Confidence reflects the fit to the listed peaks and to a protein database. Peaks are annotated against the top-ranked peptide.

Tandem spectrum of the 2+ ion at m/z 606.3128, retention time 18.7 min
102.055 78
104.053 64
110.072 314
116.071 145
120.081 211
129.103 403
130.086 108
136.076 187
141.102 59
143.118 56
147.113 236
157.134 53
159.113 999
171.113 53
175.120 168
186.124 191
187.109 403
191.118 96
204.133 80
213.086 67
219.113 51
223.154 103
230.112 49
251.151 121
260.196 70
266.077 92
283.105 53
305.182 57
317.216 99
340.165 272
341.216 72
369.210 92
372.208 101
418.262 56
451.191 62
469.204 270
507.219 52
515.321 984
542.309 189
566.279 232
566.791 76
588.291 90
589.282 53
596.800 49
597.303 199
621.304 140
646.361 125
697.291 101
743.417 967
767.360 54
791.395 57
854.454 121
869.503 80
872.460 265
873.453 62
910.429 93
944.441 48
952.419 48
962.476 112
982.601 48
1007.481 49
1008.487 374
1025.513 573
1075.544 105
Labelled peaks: 147.11 y1 +K, 260.20 y2 +I, 317.22 y3 +G, 418.26 y4 +T, 515.32 y5 +P, 646.36 y6 +M, 743.42 y7 +P, 372.21 y7++, 872.46 y8 +E, 1025.51 y9 +H(ox), 187.11 b2 +SV, 340.17 b3 +H(ox), 469.20 b4 +E, 697.29 b6 +PM, 952.42 b9 +PTG, 129.10 y1-H2O, 130.09 y1-NH3, 854.45 y8-H2O, 1007.48 y9-H2O, 1008.49 y9-NH3, 451.19 b4-H2O, 159.11 a2, 597.30 precursor-H2O++, 143.12 GI-CO internal, 171.11 GI internal, 283.11 H(ox)E internal, 102.06 imm. E, 104.05 imm. M, 110.07 imm. H
Top hit: SVH(ox)EPMPTGIK (confidence 0.99)
Molecular formula: C52H86N14O17S
Calculated mass: 1210.6016 Da
Mass error: +7.8 ppm
Bond coverage: 9 of 10
Measured neutral mass: 1210.611 Da

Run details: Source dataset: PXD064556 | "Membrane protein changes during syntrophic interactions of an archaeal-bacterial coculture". The study covers Nitratidesulfovibrio vulgaris str. Hildenborough and Methanococcus maripaludis S2. Conditions of this sample: material: whole cells; medium: CCMA medium, anaerobic, 37 °C; time: stationary phase. The peptides result from digestion with trypsin. Instrument: Orbitrap Exploris 480; fragmentation: HCD.